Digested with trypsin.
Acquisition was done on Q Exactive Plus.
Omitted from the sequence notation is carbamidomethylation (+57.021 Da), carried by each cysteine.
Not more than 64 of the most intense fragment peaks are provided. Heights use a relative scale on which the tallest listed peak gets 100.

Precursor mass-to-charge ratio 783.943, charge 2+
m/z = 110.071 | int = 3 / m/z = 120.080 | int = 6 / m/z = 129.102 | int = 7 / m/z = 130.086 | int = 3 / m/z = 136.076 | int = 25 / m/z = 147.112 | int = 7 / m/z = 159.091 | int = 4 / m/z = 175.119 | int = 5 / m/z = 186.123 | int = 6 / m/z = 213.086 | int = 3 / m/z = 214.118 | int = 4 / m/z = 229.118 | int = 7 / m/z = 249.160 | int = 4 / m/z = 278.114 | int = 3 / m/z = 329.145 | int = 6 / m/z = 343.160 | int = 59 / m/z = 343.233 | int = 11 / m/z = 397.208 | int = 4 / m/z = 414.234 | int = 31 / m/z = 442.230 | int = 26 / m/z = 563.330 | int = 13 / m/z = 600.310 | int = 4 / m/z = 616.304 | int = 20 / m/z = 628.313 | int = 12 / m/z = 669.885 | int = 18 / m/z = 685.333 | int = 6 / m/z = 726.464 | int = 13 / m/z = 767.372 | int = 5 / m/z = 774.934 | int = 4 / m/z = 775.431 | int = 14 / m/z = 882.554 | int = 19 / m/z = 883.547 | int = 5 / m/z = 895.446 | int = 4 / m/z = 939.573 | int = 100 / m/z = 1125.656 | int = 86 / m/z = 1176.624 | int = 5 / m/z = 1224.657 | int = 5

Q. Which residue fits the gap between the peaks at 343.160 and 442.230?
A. The spacing of 99.070 matches valine (V), whose residue mass is 99.068.

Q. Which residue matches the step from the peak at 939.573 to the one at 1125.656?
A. The gap comes to 186.083. The residue that fits is tryptophan (W), residue mass 186.079.

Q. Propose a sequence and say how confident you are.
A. LDNVWGVGGGLRPVK [confident, 99%]

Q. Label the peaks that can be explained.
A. 129.10 (y1-H2O); 130.09 (y1-NH3); 147.11 (y1); 159.09 (immonium W); 186.12 (int. NV-CO); 214.12 (int. NV); 229.12 (b2); 329.15 (int. DNV); 343.16 (b3); 343.23 (y3); 414.23 (a4); 442.23 (b4); 563.33 (y11++); 600.31 (a5); 628.31 (b5); 669.89 (y13++); 685.33 (b6); 726.46 (y7); 767.37 (b7-NH3); 774.93 (parent-H2O++); 775.43 (parent-NH3++); 882.55 (y9); 939.57 (y10); 1125.66 (y11); 1224.66 (b12)